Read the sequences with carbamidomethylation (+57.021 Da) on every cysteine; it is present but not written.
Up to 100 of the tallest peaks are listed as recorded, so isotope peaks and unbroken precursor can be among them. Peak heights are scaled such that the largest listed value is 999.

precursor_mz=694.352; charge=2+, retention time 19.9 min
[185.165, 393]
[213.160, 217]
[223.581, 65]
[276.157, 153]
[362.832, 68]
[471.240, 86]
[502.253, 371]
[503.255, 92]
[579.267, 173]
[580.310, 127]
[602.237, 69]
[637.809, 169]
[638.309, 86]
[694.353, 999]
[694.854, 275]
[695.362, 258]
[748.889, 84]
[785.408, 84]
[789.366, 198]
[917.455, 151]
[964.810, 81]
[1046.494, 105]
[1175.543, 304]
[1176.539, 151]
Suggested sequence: IVEEKDATPEEK (0.99)
PTMs: none
Formula: C59H98N14O24
Theoretical neutral mass: 1386.6878 Da
Explained intensity: 90%
Cleavages seen: 8 of 11
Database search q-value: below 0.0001
Protein's organism: Aquifex aeolicus
Observed mass: 1386.689 Da
Stretches of unproven order: D6-A7, P9-E10, E11-K12
Labelled peaks: 185.17 a2 | 213.16 b2 | 276.16 y2 | 471.24 b4 | 502.25 y4 | 503.26 y4 iso1 | 579.27 y10-H2O^2 | 637.81 y11^2 | 638.31 y11^2 iso1 | 694.35 p^2 | 694.85 p^2 iso1 | 695.36 p^2 iso2 | 785.41 b7 | 789.37 y7 | 917.46 y8 | 1046.49 y9 | 1175.54 y10 | 1176.54 y10 iso1

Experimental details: The sample is from Aquifex aeolicus. Conditions of this sample: strain: VF5; material: cells; medium: SME mineral medium with H2/CO2 and thiosulfate; time: late exponential phase; extract: soluble fraction. Digest: trypsin. Which instrument and fragmentation? Q Exactive and HCD.